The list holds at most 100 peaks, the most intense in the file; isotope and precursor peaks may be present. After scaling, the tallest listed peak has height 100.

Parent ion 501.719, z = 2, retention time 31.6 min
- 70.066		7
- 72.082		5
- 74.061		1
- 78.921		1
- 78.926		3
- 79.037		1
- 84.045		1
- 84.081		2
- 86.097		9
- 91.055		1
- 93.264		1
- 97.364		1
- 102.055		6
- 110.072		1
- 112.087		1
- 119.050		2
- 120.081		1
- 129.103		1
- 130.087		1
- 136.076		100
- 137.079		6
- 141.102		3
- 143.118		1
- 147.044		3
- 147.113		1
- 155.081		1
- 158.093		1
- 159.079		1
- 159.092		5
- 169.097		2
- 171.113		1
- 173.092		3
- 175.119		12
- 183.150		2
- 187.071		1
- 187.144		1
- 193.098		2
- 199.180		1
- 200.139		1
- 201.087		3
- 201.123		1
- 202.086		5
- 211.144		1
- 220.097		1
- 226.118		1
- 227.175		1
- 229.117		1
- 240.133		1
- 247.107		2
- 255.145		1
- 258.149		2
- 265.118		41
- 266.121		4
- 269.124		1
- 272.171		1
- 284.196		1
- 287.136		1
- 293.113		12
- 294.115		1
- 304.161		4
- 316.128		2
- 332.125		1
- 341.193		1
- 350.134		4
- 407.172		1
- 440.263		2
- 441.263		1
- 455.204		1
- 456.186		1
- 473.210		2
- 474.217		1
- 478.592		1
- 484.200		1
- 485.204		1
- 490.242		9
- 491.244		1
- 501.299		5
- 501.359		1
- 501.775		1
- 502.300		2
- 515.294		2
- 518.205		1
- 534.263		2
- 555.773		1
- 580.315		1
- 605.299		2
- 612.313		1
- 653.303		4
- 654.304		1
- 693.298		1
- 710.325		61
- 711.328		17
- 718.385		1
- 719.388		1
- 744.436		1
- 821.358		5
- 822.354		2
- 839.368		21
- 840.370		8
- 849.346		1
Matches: {"YEGYWER": 0.99}
PTMs: none | Chemical formula: C47H59N11O14 | Cleavages seen: 6 of 6 | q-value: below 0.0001 | From protein: Inositol-1-monophosphatase (Pden_0707, A1AZX5) | Residues: 201-207 | Organism: Paracoccus denitrificans | Measured neutral mass: 1001.423 Da | Residues whose order the peaks leave open: none
Peak annotations: 84.045 [Imm-E-H2O]; 102.055 [Imm-E]; 112.087 [Imm-R-NH3]; 136.076 [Imm-Y]; 137.079 [Imm-Y M+1]; 158.093 [y1-NH3]; 159.092 [Imm-W]; 175.119 [y1]; 187.071 [internal EG]; 265.118 [a2]; 266.121 [a2 M+1]; 287.136 [y2-NH3]; 293.113 [b2]; 294.115 [b2 M+1]; 304.161 [y2]; 316.128 [internal WE]; 332.125 [b3-H2O]; 350.134 [b3]; 407.172 [internal GYW]; 473.210 [y3-NH3]; 474.217 [y3-NH3 M+1]; 490.242 [y3]; 491.244 [y3 M+1]; 653.303 [y4]; 654.304 [y4 M+1]; 693.298 [y5-NH3]; 710.325 [y5]; 711.328 [y5 M+1]; 821.358 [y6-H2O]; 839.368 [y6]; 840.370 [y6 M+1]

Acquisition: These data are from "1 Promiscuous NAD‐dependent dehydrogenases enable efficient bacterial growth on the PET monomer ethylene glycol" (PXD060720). Sampled organism(s): Paracoccus denitrificans SD1. Proteins were cut into peptides with trypsin. Spectra from Orbitrap Exploris 480, fragmentation method HCD.